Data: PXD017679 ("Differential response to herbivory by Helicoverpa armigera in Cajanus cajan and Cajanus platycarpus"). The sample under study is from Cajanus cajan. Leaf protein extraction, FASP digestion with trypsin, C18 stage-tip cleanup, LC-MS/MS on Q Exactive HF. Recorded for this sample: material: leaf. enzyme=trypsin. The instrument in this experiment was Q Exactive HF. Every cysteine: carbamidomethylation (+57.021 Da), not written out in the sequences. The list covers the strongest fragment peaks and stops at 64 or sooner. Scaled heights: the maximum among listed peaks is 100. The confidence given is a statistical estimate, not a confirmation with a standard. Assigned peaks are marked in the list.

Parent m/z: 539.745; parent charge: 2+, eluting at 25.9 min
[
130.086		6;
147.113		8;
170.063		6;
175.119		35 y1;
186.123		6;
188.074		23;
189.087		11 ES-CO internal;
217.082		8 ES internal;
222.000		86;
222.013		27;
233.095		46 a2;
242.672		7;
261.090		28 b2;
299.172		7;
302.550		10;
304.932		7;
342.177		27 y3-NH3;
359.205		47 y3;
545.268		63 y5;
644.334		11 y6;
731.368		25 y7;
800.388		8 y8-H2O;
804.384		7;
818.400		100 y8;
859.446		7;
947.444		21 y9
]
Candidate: MESSVGEPSR 99%
Theoretical neutral mass: 1077.4761 Da
Protein: Prostaglandin E synthase 2 (KK1_011738, A0A151TEM7)
Organism: Cajanus cajan